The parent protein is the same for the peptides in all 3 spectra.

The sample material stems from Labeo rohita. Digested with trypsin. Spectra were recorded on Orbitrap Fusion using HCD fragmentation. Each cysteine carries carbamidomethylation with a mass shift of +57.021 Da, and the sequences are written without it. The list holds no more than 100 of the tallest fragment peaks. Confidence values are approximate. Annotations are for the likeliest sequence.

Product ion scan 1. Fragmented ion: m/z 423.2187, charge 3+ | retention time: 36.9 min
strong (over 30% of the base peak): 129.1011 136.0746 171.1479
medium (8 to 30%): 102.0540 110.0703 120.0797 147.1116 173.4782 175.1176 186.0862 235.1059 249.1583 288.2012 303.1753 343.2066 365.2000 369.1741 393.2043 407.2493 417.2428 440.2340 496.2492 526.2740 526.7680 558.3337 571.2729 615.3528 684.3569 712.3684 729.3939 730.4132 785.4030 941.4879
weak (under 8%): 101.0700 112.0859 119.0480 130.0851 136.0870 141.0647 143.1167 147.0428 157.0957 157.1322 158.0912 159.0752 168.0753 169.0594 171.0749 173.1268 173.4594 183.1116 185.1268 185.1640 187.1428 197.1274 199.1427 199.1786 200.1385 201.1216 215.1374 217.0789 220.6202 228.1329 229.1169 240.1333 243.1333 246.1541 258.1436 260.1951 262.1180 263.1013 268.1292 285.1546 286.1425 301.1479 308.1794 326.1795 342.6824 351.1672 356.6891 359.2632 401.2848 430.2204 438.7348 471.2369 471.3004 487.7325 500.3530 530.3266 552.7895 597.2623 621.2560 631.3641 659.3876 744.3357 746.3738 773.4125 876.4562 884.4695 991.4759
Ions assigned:
112.09  imm R-NH3
120.08  imm F
136.07  imm Y
158.09  y1-NH3
175.12  y1
246.15  y2
249.16  a2
308.18  y6(2+)
326.18  y3-NH3
343.21  y3
356.69  y7-NH3(2+)
365.20  y7(2+)
430.22  y8-NH3(2+)
438.73  y8(2+)
471.30  y4
487.73  y9-NH3(2+)
496.25  y9(2+)
552.79  y10(2+)
558.33  y5
615.35  y6
712.37  y7-NH3
729.39  y7
876.46  y8
Best hit: YLDFNGSKPAR - secure
Further peaks fit a co-eluting peptide: VVQGVTLMHGAR, charge 3, m/z 423.24; its peaks: b2 199.14, y3 303.18, y4 440.23, y5 571.27, y6 684.36, y7 785.40, y8 884.47, y9 941.49

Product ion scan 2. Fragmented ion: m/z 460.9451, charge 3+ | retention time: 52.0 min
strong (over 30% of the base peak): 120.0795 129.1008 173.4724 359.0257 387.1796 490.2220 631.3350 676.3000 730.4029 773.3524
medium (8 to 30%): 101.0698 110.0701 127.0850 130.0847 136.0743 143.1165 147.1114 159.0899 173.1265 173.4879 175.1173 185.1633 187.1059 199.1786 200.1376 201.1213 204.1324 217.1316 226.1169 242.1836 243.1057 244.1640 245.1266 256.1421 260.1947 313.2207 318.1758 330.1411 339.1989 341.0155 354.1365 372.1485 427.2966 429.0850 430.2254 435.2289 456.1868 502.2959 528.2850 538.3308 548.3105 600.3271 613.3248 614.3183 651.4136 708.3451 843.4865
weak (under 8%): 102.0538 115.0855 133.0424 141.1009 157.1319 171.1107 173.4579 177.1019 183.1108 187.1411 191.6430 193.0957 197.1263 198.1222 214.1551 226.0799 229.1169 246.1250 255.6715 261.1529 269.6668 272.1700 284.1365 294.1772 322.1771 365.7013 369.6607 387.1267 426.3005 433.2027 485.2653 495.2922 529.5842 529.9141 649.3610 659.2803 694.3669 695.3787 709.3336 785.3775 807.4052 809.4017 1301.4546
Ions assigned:
101.07  imm Q
102.05  imm E
129.10  y1-H2O
130.08  y1-NH3
147.11  y1
183.11  b2-NH3
197.13  b4-NH3(2+)
200.14  b2
242.18  y2-H2O
260.19  y2
261.15  b5-NH3(2+)
269.67  b5(2+)
313.22  b3
365.70  y6(2+)
485.27  y4-NH3
502.30  y4
538.33  b5
613.32  y5-H2O
631.34  y5
651.41  b6
730.40  y6
843.49  y7
Best hit: AKIPQLVENQLK - secure

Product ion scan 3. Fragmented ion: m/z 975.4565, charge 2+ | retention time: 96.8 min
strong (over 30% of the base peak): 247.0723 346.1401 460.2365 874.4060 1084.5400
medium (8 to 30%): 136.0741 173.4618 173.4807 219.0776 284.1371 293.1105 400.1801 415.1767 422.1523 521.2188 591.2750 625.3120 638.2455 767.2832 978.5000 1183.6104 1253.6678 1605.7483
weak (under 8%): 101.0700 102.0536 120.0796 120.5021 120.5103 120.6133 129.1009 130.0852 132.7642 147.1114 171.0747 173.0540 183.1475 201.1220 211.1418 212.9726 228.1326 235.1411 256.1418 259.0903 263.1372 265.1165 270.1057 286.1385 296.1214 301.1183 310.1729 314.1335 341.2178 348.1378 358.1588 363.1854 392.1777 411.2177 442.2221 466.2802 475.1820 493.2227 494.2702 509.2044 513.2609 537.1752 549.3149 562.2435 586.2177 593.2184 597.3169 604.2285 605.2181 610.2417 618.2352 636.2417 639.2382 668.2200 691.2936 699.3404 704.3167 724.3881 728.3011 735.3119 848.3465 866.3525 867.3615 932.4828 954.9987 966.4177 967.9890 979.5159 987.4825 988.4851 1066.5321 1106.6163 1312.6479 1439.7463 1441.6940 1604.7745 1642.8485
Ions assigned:
102.05  imm E
129.10  y1-H2O
130.09  y1-NH3
136.07  imm Y
147.11  y1
183.15  internal PL-CO
211.14  internal PL
219.08  a2
235.14  internal VY-CO
247.07  b2
256.14  internal PW-CO
259.09  internal EE
263.14  internal VY
265.12  internal YE-CO
284.14  internal PW
293.11  internal YE
296.12  internal PSE-H2O
314.13  internal PSE
346.14  b3
358.16  internal EEV
363.19  y3
392.18  internal VYE
415.18  internal PWM
422.15  internal YEE
442.22  y4-H2O
460.24  y4
494.27  internal PLPW
509.20  b4
521.22  internal VYEE
591.28  y5
625.31  internal PLPWM
638.25  b5
728.30  internal PWMPSE
767.28  b6
848.35  b7-H2O
866.35  b7
867.36  b7 13C
874.41  y7
987.48  y8
1066.53  y9-H2O
1084.54  y9
1183.61  y10
1312.65  y11
1441.69  y12
Best hit: DMVYEEVPLPWMPSEK - secure

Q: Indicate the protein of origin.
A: Amine oxidase (ROHU_015415, A0A498NNS7).

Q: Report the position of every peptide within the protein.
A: YLDFNGSKPAR (71-81), DMVYEEVPLPWMPSEK (496-511), AKIPQLVENQLK (512-523).

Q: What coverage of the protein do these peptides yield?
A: Coverage = 39/719 residues = 5%.